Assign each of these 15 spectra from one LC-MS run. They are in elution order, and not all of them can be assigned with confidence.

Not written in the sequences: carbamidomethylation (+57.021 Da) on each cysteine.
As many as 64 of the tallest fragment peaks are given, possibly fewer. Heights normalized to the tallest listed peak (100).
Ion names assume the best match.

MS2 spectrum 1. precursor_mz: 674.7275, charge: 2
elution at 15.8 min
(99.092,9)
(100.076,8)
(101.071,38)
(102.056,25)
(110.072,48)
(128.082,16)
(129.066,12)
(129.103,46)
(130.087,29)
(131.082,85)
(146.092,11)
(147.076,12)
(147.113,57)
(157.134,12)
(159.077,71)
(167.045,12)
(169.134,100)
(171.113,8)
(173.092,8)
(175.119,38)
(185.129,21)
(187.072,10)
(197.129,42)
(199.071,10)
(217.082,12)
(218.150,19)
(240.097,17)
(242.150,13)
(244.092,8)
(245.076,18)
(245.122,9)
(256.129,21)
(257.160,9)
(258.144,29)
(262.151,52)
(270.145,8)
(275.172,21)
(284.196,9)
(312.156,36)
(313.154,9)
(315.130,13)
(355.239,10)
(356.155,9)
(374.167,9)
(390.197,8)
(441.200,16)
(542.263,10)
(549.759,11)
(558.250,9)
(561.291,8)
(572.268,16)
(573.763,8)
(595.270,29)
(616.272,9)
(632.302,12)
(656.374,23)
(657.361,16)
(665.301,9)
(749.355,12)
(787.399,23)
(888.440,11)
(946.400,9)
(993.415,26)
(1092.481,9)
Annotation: none made
Sequence: no reliable match

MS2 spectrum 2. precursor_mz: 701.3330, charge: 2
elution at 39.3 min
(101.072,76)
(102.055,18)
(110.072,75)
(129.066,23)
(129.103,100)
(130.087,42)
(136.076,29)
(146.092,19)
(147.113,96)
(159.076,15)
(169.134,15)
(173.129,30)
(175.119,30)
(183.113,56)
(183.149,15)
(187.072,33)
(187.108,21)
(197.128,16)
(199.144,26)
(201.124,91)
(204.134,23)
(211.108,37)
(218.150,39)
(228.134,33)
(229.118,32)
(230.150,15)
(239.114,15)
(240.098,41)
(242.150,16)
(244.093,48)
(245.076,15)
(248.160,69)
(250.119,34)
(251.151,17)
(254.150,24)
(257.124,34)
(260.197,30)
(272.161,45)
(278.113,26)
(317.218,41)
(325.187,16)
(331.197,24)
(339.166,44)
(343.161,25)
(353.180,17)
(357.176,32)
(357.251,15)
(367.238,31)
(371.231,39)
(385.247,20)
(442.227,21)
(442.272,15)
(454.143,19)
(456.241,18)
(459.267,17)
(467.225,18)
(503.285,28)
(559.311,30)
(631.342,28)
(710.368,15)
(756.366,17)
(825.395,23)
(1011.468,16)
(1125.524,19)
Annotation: none made
Sequence: no confident match

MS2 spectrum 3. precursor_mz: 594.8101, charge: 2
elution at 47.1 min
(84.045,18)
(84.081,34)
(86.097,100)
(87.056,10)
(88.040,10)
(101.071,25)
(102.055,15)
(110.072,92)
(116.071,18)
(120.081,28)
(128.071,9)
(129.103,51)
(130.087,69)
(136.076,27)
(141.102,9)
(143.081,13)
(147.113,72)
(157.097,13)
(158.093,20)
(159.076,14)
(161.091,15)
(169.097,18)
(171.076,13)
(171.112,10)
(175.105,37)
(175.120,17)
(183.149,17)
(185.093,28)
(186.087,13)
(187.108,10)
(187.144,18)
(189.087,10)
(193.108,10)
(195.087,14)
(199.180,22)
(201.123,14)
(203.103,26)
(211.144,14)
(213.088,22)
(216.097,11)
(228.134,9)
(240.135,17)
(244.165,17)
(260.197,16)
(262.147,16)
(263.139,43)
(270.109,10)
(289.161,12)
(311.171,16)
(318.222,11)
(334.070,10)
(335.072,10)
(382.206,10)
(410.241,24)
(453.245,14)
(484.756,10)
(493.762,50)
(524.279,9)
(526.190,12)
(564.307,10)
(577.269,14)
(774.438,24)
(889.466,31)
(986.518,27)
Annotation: {"immonium E-H2O": 84.045, "immonium K-NH3": 84.081, "immonium L/I": 86.097, "immonium D": 88.040, "immonium Q": 101.071, "immonium E": 102.055, "y1-H2O": 129.103, "y1-NH3": 130.087, "y1": 147.113, "b2-H2O": 185.093, "b2": 203.103, "y2": 260.197, "internal-PDG": 270.109, "y9-H2O++": 484.756, "y9++": 493.762, "y7": 774.438, "y8": 889.466, "y9": 986.518}
Sequence: TTPDGTEVQIK
Probability: 0.90
Molecular formula: C50H85N13O20; Theoretical neutral mass: 1187.6034 Da; Explained intensity: 44%; Organism: Caenorhabditis elegans; Order not shown by the fragments: G5-Q9

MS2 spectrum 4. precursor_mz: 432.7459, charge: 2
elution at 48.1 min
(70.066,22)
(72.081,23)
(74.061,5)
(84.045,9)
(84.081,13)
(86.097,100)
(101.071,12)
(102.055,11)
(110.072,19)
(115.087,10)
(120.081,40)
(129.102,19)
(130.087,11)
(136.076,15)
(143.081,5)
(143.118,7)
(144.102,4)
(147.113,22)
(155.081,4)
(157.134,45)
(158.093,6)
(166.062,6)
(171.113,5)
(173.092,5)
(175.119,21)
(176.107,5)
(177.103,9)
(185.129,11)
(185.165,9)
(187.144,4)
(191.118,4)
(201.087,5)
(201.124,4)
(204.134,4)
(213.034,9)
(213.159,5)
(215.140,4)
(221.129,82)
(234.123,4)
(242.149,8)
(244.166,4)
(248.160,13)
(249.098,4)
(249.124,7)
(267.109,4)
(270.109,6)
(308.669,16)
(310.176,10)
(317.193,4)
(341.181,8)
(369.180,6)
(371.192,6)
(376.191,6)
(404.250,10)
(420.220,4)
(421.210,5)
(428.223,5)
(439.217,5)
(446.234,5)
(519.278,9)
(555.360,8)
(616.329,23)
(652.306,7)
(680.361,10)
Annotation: none made
Sequence: no peptide assigned

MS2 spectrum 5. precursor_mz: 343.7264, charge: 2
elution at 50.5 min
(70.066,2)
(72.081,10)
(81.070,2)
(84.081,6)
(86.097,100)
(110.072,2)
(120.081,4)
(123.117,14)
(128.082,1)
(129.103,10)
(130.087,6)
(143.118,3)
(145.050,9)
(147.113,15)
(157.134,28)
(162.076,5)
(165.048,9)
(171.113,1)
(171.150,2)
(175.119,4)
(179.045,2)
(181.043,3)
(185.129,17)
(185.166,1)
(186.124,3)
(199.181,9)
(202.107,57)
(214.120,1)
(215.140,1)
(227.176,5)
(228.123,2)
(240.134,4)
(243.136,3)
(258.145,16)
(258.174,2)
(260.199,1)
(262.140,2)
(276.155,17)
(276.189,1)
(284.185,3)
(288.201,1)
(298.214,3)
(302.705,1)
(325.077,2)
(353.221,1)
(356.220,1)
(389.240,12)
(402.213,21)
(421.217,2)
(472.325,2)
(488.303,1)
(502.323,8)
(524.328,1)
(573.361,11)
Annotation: none made
Sequence: no peptide assigned

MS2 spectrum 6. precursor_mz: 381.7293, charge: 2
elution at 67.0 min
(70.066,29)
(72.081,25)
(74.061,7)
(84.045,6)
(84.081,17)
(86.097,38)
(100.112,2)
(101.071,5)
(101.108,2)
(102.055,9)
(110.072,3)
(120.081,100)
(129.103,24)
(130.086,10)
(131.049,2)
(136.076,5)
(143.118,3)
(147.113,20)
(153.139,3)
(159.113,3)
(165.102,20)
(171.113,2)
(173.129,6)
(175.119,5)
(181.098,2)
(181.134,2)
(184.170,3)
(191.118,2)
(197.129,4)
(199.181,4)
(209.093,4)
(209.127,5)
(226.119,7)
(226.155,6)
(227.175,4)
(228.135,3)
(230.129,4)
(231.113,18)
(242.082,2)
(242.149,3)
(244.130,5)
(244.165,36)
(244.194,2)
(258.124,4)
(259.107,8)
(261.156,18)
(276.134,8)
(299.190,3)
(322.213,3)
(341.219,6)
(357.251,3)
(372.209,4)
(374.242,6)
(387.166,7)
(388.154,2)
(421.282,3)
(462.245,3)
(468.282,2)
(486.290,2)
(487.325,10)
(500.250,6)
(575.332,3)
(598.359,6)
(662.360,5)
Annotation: {"immonium Q-NH3": 84.045, "immonium K-NH3": 84.081, "immonium L/I": 86.097, "immonium Q": 101.071, "immonium K": 101.108, "immonium F": 120.081, "y1-H2O": 129.103, "y1-NH3": 130.086, "internal-IG-CO": 143.118, "y1": 147.113, "internal-IG": 171.113, "internal-IGG": 228.135, "internal-QI": 242.149, "y5++": 244.165, "b2-H2O": 258.124, "b2-NH3": 259.107, "b2": 276.134, "internal-IGGL": 341.219, "y4": 374.242, "y5": 487.325, "y6-NH3": 598.359}
Sequence: FQIGGLK
Probability: 0.35

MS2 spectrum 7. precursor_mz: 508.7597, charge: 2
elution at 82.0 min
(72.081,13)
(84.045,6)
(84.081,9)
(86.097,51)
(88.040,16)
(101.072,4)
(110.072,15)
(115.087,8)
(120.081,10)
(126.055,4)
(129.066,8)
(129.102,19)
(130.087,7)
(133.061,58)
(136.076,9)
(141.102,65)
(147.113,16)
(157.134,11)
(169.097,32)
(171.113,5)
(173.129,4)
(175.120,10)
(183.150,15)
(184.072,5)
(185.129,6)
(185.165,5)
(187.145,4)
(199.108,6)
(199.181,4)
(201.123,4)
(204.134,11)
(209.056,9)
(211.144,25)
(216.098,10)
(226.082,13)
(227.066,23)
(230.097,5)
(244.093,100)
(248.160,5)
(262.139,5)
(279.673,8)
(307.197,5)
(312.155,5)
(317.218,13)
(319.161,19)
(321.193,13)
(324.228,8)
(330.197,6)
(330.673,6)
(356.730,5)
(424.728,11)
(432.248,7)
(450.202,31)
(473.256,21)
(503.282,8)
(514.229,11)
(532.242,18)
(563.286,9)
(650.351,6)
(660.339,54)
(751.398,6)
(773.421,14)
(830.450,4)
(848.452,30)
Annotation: none made
Sequence: not identified
Several fragments fit a peptide of similar m/z: APPTFADLGK, 2+, precursor 508.78. Ions: y1 147.113, b2 169.097, y2 204.134, y3 317.218, y4 432.248, y5 503.282, y6 650.351, y7 751.398, y8 848.452

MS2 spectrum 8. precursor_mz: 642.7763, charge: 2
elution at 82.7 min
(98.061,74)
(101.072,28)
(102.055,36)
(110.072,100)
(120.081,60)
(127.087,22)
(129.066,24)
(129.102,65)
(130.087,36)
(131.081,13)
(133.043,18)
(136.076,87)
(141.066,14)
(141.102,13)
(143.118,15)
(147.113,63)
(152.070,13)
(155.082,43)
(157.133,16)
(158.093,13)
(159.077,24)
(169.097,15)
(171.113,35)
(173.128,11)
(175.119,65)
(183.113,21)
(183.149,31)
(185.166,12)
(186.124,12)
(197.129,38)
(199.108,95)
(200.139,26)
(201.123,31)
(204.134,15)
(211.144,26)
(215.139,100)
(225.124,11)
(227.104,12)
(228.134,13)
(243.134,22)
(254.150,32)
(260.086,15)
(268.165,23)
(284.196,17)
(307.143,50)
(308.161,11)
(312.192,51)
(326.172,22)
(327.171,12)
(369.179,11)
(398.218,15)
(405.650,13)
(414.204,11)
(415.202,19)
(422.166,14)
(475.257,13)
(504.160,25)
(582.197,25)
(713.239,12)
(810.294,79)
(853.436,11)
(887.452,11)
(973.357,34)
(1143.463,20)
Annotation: none made
Sequence: unknown

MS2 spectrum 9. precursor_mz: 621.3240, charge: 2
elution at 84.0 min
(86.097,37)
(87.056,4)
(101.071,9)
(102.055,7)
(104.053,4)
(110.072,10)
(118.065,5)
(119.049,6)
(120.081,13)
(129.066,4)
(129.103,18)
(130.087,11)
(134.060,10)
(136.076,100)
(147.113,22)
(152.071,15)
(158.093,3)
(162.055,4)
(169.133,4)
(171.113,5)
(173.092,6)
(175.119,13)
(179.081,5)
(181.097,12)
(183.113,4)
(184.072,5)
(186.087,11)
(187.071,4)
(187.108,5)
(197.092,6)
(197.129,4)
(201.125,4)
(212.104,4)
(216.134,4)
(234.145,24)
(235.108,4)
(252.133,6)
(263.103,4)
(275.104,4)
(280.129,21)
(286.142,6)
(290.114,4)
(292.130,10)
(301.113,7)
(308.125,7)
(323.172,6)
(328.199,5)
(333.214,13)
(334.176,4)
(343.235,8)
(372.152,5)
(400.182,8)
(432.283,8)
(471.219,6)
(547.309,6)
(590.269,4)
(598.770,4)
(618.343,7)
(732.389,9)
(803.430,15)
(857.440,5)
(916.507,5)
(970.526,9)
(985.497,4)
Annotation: none made
Sequence: not identified

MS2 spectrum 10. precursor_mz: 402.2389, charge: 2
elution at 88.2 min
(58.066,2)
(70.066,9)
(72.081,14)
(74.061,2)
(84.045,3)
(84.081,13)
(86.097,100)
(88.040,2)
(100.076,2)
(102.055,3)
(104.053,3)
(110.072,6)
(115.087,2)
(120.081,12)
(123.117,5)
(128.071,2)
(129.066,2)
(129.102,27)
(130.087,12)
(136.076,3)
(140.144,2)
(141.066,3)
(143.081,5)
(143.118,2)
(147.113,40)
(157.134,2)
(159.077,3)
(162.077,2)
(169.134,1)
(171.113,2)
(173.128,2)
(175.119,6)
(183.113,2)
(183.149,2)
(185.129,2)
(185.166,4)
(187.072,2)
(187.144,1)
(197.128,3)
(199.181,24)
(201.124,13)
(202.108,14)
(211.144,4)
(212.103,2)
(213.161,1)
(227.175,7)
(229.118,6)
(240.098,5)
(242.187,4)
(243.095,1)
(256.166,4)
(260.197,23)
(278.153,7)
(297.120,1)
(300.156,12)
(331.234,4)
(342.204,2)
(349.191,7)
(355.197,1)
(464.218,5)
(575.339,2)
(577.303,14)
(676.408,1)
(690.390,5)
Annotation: {"immonium K-NH3": 84.081, "immonium L/I": 86.097, "immonium D": 88.040, "immonium M": 104.053, "y1-H2O": 129.102, "y1-NH3": 130.087, "y1": 147.113, "internal-DA-CO": 159.077, "internal-DA": 187.072, "a2": 199.181, "internal-LD-CO": 201.124, "b2": 227.175, "internal-LD": 229.118, "y2": 278.153, "internal-LDA": 300.156, "internal-LLD": 342.204, "y3": 349.191, "y4": 464.218, "y5": 577.303, "y6": 690.390}
Sequence: LLLDAMK
Probability: 0.95
Molecular formula: C36H66N8O10S; Theoretical neutral mass: 802.4623 Da; Explained intensity: 63%; Order not shown by the fragments: none

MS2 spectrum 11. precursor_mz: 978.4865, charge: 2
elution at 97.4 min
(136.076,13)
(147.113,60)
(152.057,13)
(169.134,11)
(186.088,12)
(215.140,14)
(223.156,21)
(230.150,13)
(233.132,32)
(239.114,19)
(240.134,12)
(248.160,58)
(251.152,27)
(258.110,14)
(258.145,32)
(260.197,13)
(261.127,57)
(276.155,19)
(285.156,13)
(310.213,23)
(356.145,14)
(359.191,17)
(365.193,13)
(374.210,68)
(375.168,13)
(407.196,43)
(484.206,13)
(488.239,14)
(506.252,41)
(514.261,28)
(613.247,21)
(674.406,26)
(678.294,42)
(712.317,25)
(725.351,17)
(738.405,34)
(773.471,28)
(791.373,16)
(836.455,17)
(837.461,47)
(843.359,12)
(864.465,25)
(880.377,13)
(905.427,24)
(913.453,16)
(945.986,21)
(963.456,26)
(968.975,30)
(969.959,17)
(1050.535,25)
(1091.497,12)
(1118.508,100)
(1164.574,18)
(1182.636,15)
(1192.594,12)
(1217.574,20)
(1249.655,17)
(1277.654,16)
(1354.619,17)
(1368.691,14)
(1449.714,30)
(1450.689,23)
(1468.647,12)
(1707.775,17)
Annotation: none made
Sequence: no reliable match

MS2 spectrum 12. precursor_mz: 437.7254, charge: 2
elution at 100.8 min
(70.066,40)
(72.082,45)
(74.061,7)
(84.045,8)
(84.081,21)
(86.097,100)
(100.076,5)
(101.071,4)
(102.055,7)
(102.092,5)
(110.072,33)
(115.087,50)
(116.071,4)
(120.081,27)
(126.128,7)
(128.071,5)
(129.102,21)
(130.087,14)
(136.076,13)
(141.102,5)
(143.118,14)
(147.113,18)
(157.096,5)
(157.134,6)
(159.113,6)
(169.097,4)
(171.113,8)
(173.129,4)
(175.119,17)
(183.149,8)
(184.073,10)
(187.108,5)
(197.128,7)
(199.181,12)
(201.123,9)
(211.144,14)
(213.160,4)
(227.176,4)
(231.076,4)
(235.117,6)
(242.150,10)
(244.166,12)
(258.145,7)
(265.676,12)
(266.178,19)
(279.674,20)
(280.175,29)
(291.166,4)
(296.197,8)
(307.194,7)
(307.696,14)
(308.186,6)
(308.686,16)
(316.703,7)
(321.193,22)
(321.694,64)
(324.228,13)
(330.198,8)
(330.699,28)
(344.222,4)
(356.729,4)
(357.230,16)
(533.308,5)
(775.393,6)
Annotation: none made
Sequence: not identified

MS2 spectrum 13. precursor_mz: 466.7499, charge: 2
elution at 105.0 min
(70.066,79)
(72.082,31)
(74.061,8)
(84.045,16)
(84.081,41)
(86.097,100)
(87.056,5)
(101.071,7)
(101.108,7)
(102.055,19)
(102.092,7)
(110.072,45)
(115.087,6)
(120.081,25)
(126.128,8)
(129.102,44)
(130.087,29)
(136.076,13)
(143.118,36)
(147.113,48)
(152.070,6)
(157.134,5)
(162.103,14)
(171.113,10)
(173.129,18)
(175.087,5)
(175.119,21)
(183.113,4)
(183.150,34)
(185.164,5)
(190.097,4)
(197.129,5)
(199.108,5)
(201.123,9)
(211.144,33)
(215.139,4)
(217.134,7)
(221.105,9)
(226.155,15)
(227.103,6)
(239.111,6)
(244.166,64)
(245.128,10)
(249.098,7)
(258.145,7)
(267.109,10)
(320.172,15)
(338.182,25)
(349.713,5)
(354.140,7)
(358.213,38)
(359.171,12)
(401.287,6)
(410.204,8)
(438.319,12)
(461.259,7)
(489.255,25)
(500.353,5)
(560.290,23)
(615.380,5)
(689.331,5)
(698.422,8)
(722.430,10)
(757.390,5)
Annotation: none made
Sequence: unassigned

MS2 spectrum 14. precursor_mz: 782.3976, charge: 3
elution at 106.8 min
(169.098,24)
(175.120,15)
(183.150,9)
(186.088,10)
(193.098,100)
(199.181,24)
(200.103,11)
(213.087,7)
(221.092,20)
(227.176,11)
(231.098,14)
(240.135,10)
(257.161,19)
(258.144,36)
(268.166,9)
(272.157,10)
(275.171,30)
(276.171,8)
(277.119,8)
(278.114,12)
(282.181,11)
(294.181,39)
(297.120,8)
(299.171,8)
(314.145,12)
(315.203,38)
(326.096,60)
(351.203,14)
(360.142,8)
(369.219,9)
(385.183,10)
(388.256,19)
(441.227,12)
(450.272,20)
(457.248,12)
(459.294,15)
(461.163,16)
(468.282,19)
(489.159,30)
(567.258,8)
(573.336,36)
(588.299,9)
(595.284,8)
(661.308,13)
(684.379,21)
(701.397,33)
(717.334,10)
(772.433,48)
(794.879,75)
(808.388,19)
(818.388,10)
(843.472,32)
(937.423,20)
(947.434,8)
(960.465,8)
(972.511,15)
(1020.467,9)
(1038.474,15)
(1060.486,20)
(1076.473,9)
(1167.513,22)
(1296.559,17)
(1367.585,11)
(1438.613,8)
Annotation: none made
Sequence: none found

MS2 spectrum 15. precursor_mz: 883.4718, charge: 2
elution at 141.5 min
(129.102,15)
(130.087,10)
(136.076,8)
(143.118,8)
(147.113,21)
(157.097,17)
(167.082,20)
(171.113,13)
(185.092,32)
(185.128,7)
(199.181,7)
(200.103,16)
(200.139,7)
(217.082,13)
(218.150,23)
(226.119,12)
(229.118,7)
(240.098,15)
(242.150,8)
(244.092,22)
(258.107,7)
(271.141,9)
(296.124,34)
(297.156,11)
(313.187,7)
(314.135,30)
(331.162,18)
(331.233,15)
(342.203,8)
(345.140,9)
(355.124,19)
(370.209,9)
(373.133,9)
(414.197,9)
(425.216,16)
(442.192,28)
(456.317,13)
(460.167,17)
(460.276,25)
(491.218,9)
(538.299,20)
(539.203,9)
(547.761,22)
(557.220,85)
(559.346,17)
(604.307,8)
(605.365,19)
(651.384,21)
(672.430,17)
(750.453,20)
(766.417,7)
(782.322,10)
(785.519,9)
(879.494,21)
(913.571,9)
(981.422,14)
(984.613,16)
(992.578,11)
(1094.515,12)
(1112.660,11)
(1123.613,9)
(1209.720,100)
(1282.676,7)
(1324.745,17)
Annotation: none made
Sequence: unassigned

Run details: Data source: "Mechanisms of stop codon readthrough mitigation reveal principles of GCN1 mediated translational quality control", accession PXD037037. Species in the dataset: Caenorhabditis elegans and Homo sapiens. Protease for the digest: trypsin. MS2 spectra: HCD, acquired on Q Exactive HF.